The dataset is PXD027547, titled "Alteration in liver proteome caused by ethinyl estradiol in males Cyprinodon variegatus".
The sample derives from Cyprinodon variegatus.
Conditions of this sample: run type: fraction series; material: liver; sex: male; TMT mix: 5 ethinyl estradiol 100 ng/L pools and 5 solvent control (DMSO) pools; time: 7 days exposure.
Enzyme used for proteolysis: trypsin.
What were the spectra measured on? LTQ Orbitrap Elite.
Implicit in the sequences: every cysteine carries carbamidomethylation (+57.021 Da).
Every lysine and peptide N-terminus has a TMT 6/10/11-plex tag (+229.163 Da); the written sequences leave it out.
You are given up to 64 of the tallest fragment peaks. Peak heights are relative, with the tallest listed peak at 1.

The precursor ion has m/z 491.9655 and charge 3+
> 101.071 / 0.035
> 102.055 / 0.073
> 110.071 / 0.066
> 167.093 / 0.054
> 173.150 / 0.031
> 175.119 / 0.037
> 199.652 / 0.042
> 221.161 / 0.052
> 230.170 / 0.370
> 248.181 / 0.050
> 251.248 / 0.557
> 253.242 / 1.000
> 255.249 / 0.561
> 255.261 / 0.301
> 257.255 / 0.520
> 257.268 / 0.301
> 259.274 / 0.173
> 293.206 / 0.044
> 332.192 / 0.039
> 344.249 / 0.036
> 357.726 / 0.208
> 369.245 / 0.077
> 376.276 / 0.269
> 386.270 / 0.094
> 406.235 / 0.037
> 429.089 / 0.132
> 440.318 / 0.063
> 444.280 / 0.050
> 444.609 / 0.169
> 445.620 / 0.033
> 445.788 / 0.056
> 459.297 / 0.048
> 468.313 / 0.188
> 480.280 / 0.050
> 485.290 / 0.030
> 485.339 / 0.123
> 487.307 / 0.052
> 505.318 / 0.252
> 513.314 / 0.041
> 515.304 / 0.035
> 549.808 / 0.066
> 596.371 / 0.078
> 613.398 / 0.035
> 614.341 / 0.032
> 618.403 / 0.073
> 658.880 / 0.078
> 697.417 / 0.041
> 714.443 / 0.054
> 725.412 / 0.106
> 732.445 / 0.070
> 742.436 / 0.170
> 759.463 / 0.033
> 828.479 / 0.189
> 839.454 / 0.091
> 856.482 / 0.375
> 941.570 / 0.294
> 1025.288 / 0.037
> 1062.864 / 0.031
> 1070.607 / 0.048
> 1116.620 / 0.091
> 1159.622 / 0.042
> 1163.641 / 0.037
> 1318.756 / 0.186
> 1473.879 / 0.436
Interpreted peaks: 376.276 (y1 +K), 505.318 (y2 +E), 618.403 (y3 +L), 732.445 (y4 +N), 386.270 (b1 +R), 485.339 (b2 +V), 613.398 (b3 +Q), 742.436 (b4 +E), 856.482 (b5 +N), 485.290 (b6^2 +L), 549.808 (b7^2 +E), 487.307 (y2-H2O), 1070.607 (y7-H2O), 468.313 (b2-NH3), 596.371 (b3-NH3), 725.412 (b4-NH3), 839.454 (b5-NH3), 714.443 (a4), 1473.879 (precursor), 101.071 (imm Q), 102.055 (imm E), 230.170 (whole tag)
Plausible peptides:
1) RVQENLEK [0.99]
Mods: only the fixed ones
Molecular formula: C58[13C]8H114N16[15N]2O19
Calculated mass: 1472.8717 Da
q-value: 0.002
Neutral mass: 1472.875 Da
Residues whose order the peaks leave open: none